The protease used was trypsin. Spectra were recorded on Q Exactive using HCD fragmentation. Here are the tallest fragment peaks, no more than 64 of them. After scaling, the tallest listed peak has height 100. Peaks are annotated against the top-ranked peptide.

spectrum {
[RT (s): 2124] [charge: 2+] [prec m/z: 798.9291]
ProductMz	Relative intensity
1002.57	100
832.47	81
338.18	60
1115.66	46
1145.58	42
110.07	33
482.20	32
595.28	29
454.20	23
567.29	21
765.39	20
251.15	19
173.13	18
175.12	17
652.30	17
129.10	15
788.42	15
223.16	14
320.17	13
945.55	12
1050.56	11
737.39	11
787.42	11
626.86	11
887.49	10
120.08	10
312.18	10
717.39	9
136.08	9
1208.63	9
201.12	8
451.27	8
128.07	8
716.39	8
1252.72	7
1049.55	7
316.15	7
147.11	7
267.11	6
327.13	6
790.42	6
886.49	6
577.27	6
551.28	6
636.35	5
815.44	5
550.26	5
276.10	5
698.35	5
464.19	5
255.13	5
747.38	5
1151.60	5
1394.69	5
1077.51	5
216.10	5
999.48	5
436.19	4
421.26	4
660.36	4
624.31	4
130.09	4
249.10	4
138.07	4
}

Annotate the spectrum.
- y(1), 175.12
- y(5), 636.35
- y(7), 832.47
- y(8), 945.55
- y(9), 1002.57
- y(10), 1115.66
- y(11), 1252.72
- y(11)(2+), 626.86
- b(3), 216.10
- b(5), 482.20
- b(6), 595.28
- b(7), 652.30
- b(8), 765.39
- y(7)-17, 815.44
- b(4)-18, 327.13
- b(5)-18, 464.19
- b(6)-18, 577.27
- b(8)-18, 747.38
- a(5), 454.20
- a(6), 567.29
- a(7), 624.31
- a(8), 737.39
- internal-TV-28, 173.13
- internal-TV, 201.12
- internal-HL-28, 223.16
- internal-EH-18, 249.10
- internal-HL, 251.15
- internal-EH, 267.11
- internal-HLGL, 421.26
- imm(H), 110.07
- imm(F), 120.08

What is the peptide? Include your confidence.
1) GGTEHLGLPVFNTVR | 0.99

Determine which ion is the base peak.
m/z 1002.57 = y(9); the last 9 residues (GLPVFNTVR), charge 1+.

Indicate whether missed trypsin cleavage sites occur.
Zero.